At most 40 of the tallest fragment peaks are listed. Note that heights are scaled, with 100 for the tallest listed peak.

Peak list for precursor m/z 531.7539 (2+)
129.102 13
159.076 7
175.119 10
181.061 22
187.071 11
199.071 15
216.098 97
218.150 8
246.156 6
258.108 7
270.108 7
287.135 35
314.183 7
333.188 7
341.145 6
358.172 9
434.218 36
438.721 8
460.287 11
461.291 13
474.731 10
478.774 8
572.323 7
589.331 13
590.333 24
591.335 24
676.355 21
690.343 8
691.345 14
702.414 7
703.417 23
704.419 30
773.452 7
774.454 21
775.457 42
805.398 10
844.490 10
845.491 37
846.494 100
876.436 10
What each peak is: a2 159.076; y1 175.119; b2 187.071; y2 246.156; b3 258.108; y4 434.218; y7²⁺ 438.721; y5 676.355; y6 805.398; y7 876.436
Suggested sequence: ADAEK[+114.0429]GMAR
Reliability: almost certain
Chemical formula: C41H71N15O16S
Theoretical neutral mass: 1061.4924 Da
Matched intensity: 17%
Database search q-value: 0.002
Species: Phaffia rhodozyma
Specificity: one end was not made by the enzyme
Stretches of unproven order: A1-D2, G6-M7

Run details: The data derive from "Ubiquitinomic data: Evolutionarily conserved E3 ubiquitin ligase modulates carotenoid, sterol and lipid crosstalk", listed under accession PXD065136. The biological source of the sample is Phaffia rhodozyma. Recorded for this sample: strain: CBS 6938; genotype: wild type; material: cells; time: 12 h culture; extract: K-ε-GG ubiquitin remnant peptide enrichment. Digestion: trypsin. Spectra from Q Exactive HF-X, fragmentation method HCD.